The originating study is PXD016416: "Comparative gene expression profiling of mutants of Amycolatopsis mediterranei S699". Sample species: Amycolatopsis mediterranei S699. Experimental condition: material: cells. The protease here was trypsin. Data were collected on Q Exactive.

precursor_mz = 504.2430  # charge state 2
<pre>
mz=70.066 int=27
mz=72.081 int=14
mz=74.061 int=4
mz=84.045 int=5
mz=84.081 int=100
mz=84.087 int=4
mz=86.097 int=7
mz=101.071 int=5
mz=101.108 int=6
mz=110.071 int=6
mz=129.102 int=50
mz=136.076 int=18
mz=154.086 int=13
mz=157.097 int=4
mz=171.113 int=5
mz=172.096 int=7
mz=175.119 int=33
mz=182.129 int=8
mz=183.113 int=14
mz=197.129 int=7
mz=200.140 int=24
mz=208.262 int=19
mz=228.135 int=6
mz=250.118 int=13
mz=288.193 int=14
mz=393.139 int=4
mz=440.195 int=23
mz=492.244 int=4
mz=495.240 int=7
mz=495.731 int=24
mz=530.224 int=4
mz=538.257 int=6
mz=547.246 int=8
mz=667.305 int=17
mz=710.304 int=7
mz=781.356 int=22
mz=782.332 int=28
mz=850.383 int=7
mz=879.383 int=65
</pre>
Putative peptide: KPDEFTDR (0.99)
PTMs: none; Chemical formula: C43H66N12O16; Calculated mass: 1006.4720 Da; Source protein: Urocanate hydratase (hutU, A0A9R0NSE8); Organism: Amycolatopsis mediterranei
Explained peaks: 70.066 [imm. P]; 74.061 [imm. T]; 84.045 [imm. E-H2O]; 84.081 [imm. K-NH3]; 101.108 [a(1)]; 175.119 [y(1)]; 440.195 [y(7)^2+]; 495.240 [parent-H2O^2+]; 495.731 [parent-NH3^2+]; 538.257 [y(4)]; 667.305 [y(5)]; 782.332 [y(6)]; 879.383 [y(7)]